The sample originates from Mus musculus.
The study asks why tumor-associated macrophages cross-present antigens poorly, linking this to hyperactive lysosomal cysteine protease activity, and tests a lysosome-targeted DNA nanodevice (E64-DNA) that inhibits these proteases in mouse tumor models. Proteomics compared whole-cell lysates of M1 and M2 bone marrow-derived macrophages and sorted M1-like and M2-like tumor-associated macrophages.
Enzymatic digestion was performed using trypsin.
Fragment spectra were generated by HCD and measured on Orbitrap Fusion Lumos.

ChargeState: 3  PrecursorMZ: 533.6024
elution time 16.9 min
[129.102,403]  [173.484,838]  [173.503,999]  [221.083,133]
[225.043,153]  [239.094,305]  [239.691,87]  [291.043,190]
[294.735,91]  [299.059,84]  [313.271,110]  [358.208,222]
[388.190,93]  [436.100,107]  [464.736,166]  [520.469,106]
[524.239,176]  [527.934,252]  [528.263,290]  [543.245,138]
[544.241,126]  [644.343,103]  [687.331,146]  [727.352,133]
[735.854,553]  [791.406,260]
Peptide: KPSDDKHFGQTPNK [99%]
Chemical formula: C69H107N21O23
Monoisotopic mass: 1597.7849 Da
Intensity explained: 38%
Bonds covered: 7 of 13
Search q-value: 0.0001
Protein's organism: Mus musculus
Measured neutral mass: 1597.785 Da
Stretches of unproven order: S3-D5, G9-T11, P12-K14
Fragment ions:
ion	m/z
y13++	735.854
y1-H2O	129.102
y7	791.406
precursor-NH3+++	527.934
y3	358.208
y8++	464.736
y12++	687.331
b5	543.245
y13-NH3++	727.352
y6	644.343